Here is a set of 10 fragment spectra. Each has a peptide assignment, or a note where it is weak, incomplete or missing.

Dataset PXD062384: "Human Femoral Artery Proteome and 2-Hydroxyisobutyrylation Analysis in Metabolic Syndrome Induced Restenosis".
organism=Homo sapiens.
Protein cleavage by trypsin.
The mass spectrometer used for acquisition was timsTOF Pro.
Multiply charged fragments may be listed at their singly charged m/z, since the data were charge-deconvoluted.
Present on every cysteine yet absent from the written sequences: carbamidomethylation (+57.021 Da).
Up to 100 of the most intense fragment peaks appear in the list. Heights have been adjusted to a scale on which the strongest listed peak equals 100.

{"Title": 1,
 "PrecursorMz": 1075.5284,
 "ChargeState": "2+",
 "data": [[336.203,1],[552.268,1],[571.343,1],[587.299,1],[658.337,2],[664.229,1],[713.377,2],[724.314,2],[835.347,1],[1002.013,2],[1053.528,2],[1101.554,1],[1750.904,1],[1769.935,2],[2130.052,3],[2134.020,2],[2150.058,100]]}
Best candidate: GSLEVLNLKDVEEGDEKFE (low)
Fragment annotation: y4 (552.268), y6 (724.314), b7 (713.377), b18²⁺ (1002.013), y7-H2O (835.347), precursor (2150.058)

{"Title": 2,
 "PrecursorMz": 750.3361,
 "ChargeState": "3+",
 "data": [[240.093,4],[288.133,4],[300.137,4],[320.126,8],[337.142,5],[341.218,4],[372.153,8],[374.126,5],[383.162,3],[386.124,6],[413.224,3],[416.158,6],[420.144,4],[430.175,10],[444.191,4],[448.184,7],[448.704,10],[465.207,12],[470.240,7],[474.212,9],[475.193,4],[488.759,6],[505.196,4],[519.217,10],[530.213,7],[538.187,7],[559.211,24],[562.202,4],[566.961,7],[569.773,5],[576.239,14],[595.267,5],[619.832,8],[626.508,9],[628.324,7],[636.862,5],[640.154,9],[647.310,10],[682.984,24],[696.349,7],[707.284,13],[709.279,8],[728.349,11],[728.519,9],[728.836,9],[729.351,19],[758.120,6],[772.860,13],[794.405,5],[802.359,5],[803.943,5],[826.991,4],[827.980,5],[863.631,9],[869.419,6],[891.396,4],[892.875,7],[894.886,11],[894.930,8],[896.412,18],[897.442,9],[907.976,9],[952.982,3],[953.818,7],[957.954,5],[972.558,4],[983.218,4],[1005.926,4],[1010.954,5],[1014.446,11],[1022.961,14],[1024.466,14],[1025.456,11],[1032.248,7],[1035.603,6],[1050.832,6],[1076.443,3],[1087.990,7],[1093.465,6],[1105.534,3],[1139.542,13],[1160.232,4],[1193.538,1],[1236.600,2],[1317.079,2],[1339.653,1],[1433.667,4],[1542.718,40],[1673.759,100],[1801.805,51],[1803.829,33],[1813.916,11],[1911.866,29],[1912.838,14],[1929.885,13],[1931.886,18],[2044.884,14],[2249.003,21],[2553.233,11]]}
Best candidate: GFDQQMSSMVIEHMASHGTR (very high)
Modified residues: none
Theoretical neutral mass: 2247.9823 Da
Precursor mass error: +1.8 ppm
Backbone bonds with an ion: 11 of 19
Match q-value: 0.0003
Taxon: Homo sapiens
Residues the ladder does not order: G1-F2, S8-V10, H13-M14, A15-S16, H17-R20
Fragment annotation: y4 (470.240), y6 (628.324), y8 (896.412), y8²⁺ (448.704), y9 (1025.456), y10²⁺ (569.773), y13²⁺ (728.349), y14 (1542.718), y15 (1673.759), y16 (1801.805), y17 (1929.885), y18 (2044.884), y18²⁺ (1022.961), b3 (320.126), b4 (448.184), b5 (576.239), b6 (707.284), y17-H2O (1911.866), y17-NH3 (1912.838), y18-NH3²⁺ (1014.446), y19-NH3²⁺ (1087.990), b4-H2O (430.175), b5-NH3 (559.211), b10-H2O (1093.465), precursor (2249.003), internal-DQQ (372.153), internal-FDQQ (519.217)

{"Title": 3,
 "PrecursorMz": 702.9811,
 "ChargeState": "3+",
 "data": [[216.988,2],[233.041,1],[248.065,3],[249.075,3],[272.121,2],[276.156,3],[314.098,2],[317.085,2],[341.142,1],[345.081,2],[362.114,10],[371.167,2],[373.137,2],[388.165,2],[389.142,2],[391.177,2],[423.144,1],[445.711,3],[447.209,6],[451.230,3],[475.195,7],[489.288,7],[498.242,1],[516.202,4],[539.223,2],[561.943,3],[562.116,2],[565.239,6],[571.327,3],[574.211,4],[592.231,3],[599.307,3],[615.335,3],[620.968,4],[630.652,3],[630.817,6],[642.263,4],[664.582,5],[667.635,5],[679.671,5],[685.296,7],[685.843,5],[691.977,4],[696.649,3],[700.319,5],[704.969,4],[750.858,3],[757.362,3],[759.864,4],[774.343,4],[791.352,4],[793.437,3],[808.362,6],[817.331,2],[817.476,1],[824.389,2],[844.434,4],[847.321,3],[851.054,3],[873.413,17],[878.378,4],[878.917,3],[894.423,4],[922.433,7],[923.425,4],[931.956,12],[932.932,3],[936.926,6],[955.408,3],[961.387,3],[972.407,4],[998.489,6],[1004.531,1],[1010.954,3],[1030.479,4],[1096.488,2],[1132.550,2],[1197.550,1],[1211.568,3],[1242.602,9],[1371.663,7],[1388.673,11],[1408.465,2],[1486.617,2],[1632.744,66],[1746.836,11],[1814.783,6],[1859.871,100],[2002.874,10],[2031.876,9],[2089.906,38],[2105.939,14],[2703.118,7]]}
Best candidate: SCNLDEQQELVERDDEK (very high)
Modified residues: only the fixed ones
Theoretical neutral mass: 2105.9171 Da
Precursor mass error: +2.1 ppm
Backbone bonds with an ion: 10 of 16
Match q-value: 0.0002
Taxon: Homo sapiens
Residues the ladder does not order: S1-C2, D5-E6, E9-L10, E12-D14, E16-K17
Fragment annotation: y2 (276.156), y3 (391.177), y6 (791.352), y7²⁺ (445.711), y9 (1132.550), y10²⁺ (630.817), y11 (1388.673), y13 (1632.744), y14²⁺ (873.413), y15 (1859.871), b3 (362.114), b4 (475.195), b7 (847.321), y10-H2O (1242.602), y11-NH3 (1371.663), y11-H2O²⁺ (685.843), y12-NH3²⁺ (750.858), y13-NH3²⁺ (808.362), y16-NH3 (2002.874), b3-NH3 (345.081), b15-NH3 (1814.783), b16-NH3²⁺ (972.407), internal-DEQ (373.137), internal-CNL (388.165), internal-ERDD (516.202)

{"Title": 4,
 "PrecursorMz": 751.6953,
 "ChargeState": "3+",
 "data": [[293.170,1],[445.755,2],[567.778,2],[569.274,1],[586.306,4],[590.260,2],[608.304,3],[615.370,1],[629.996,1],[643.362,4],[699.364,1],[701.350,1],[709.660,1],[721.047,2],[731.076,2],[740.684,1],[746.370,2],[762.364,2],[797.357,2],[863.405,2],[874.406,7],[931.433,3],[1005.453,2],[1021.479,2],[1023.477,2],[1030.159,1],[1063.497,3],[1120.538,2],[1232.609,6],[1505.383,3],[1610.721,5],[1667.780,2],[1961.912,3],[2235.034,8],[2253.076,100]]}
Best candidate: KYTHLSCDKVFCQPWQR (high)
Modified residues: only the fixed ones
Theoretical neutral mass: 2252.0619 Da
Precursor mass error: +1.0 ppm
Backbone bonds with an ion: 7 of 16
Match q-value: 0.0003
Taxon: Homo sapiens
Residues the ladder does not order: K1-Y2, T3-L5, S6-D8, C12-Q13, P14-R17
Fragment annotation: y4 (586.306), y6 (874.406), y7 (1021.479), y8 (1120.538), y12 (1610.721), y15 (1961.912), b5 (643.362), b8 (1005.453), b10 (1232.609), b13 (1667.780), y4-NH3 (569.274), y12-NH3²⁺ (797.357), b10-NH3²⁺ (608.304), precursor (2253.076)

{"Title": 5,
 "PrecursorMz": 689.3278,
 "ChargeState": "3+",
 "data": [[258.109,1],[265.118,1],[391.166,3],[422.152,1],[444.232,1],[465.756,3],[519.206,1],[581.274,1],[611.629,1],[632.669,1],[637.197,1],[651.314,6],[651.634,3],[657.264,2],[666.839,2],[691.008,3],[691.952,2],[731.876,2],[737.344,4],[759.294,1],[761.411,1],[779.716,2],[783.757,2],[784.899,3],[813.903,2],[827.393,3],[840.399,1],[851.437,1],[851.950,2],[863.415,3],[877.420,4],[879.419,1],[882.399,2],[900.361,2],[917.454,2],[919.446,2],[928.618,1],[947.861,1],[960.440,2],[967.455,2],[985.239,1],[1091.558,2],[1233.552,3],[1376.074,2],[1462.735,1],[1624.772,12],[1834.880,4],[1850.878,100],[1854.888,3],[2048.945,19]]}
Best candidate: NTPEYEELCPRGPGFATK (high)
Modified residues: only the fixed ones
Theoretical neutral mass: 2064.9575 Da
Precursor mass error: +2.0 ppm
Backbone bonds with an ion: 7 of 17
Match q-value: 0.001
Taxon: Homo sapiens
Residues the ladder does not order: Y5-E6, E7-C9, P10-T17
Fragment annotation: y9²⁺ (465.756), y12²⁺ (666.839), y14 (1624.772), y15²⁺ (877.420), y16 (1850.878), y17³⁺ (651.314), b17²⁺ (960.440), y17-H2O²⁺ (967.455), internal-PEYE (519.206)

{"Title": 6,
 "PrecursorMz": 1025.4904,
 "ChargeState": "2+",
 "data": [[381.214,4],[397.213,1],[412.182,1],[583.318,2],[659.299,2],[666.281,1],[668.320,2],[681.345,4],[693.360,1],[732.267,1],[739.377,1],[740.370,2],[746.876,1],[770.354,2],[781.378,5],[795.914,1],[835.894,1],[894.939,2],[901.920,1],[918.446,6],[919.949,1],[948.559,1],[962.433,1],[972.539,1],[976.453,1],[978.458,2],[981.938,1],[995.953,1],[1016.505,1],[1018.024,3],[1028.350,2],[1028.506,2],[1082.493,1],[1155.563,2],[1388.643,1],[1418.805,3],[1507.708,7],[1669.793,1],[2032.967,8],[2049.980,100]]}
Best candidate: VDQSLHTNTSLDAASEYAK (high)
Modified residues: none
Theoretical neutral mass: 2048.9651 Da
Precursor mass error: +0.6 ppm
Backbone bonds with an ion: 7 of 18
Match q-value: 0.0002
Taxon: Homo sapiens
Residues the ladder does not order: V1-D2, Q3-L5, H6-T7, T9-D12, A14-E16, Y17-K19
Fragment annotation: y3 (381.214), y6 (668.320), y7 (739.377), y11 (1155.563), y14 (1507.708), y17²⁺ (918.446), b7 (781.378), b16 (1669.793), b4-H2O (412.182), b9-H2O (978.458), precursor-H2O²⁺ (1016.505), precursor (2049.980)

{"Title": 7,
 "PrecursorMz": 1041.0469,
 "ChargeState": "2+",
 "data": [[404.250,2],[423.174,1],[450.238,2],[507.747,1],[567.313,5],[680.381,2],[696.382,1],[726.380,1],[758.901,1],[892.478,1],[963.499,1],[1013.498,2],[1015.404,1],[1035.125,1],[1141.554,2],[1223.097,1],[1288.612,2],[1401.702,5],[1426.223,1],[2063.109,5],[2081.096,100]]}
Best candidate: RPELTETADQFILYLGSK (high)
Modified residues: none
Theoretical neutral mass: 2080.0841 Da
Precursor mass error: -2.3 ppm
Backbone bonds with an ion: 7 of 17
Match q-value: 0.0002
Taxon: Homo sapiens
Residues the ladder does not order: R1-E6, T7-D9, L15-K18
Fragment annotation: y4 (404.250), y5 (567.313), b6 (726.380), b9 (1013.498), b10 (1141.554), b11 (1288.612), b12 (1401.702), precursor (2081.096)

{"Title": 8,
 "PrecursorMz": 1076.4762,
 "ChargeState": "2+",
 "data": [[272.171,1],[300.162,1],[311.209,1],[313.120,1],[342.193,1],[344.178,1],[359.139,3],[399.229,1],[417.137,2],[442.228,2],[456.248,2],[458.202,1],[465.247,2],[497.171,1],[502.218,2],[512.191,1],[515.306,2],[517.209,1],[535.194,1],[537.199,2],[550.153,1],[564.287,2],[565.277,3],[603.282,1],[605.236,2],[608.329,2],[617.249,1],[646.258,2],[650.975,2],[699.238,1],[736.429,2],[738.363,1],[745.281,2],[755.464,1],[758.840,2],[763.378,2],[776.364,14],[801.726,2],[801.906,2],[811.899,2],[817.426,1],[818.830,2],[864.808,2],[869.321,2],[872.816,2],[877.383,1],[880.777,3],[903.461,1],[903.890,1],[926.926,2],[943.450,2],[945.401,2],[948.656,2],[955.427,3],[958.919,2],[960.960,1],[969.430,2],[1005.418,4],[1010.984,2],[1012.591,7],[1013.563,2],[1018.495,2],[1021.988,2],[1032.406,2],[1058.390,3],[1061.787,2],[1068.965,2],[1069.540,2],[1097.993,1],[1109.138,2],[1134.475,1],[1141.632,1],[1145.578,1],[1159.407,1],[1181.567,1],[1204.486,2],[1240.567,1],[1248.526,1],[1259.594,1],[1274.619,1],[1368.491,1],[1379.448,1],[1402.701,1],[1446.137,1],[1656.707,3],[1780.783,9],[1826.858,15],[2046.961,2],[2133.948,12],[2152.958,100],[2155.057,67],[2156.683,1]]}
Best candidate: ELEPEMEFEIEPDKECK (high)
Modified residues: only the fixed ones
Theoretical neutral mass: 2150.9388 Da
Precursor mass error: -0.4 ppm
Backbone bonds with an ion: 6 of 16
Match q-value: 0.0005
Taxon: Homo sapiens
Residues the ladder does not order: E1-L2, P4-F8, I10-E11, P12-D13, K14-K17
Fragment annotation: y4 (564.287), y6 (776.364), y8 (1018.495), y14 (1780.783), y15²⁺ (955.427), b8 (1005.418), b9 (1134.475), y9-H2O²⁺ (565.277), a3 (344.178)

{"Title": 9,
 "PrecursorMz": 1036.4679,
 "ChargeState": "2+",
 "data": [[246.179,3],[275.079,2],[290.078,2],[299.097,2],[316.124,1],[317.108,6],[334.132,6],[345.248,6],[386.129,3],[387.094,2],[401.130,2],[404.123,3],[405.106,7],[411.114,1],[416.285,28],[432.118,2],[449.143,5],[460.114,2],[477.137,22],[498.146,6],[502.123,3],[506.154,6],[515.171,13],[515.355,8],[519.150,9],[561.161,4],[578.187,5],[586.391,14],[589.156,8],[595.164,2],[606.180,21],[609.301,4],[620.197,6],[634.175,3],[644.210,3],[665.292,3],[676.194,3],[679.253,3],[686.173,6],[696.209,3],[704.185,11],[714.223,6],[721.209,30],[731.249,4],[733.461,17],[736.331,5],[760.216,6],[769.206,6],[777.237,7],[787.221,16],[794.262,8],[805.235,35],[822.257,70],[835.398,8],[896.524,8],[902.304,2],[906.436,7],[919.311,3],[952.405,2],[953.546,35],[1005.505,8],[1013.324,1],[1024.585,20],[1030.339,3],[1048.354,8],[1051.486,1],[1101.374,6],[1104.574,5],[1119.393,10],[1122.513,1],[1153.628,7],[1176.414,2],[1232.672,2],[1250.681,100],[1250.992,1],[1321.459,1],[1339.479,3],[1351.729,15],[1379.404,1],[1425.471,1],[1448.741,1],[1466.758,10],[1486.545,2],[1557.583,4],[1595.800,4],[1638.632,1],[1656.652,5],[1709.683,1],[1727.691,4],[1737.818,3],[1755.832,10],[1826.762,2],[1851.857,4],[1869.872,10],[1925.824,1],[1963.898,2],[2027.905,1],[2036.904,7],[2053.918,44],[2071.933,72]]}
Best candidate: DSNCTALVLCPFKDSGCK (low); or DSCNTALVLCPFKDSGCK (very low)
Fragment annotation (top candidate): y14 (1595.800), y15 (1755.832), y16 (1869.872), b3 (317.108), b4 (477.137), b5 (578.187), b17 (1925.824), y15-H2O (1737.818), y16-H2O (1851.857), b3-H2O (299.097), b4-NH3 (460.114), b5-NH3 (561.161), a4 (449.143), precursor (2071.933)

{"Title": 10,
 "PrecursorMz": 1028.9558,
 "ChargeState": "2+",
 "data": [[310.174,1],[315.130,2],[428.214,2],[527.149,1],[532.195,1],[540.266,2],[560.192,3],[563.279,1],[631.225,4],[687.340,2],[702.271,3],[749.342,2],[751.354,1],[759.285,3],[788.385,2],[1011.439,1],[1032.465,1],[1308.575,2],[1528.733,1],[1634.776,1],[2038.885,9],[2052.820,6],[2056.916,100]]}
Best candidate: CFDHAAGTSYVVGETWEK (high)
Modified residues: only the fixed ones
Theoretical neutral mass: 2055.8996 Da
Precursor mass error: -1.3 ppm
Backbone bonds with an ion: 7 of 17
Residues the ladder does not order: C1-D3, T8-V12, G13-E14, T15-K18
Fragment annotation: y4 (563.279), y6 (749.342), y15 (1634.776), b4 (560.192), b5 (631.225), b6 (702.271), b7 (759.285), b12 (1308.575), a4 (532.195)